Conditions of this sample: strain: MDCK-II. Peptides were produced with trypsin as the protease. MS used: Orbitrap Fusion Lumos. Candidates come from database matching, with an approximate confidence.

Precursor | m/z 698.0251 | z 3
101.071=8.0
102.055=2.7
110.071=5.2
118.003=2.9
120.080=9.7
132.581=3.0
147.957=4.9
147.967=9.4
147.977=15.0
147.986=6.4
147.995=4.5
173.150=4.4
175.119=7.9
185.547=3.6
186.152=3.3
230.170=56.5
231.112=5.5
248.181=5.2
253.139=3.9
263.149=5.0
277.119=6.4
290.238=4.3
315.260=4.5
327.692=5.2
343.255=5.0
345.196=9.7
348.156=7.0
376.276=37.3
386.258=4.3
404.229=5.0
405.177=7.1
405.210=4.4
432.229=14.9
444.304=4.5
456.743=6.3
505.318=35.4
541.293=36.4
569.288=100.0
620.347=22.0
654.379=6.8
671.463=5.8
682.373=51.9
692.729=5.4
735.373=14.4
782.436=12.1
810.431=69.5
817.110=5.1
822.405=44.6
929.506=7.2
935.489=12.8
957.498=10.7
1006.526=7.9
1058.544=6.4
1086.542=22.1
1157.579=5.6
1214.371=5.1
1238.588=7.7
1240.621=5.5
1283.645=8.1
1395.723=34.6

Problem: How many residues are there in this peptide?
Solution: 14 amino acid residues.

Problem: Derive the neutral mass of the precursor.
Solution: The m/z less the proton mass (1.00728), all multiplied by 3, is 2091.053 Da.

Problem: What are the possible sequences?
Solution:
1. (+229.16)-DSHLQFEAISDDEK(+229.16): 99%

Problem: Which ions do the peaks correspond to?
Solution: 101.071 immonium Q; 102.055 immonium E; 110.071 immonium H; 120.080 immonium F; 230.170 tag ion; 277.119 internal-FE; 345.196 b1; 348.156 internal-FEA; 376.276 y1; 405.177 internal-QFE; 432.229 b2; 505.318 y2; 541.293 a3; 569.288 b3; 620.347 y3; 654.379 a4; 682.373 b4; 735.373 y4; 782.436 a5; 810.431 b5; 822.405 y5; 929.506 a6; 935.489 y6; 957.498 b6; 1006.526 y7; 1058.544 a7; 1086.542 b7; 1157.579 b8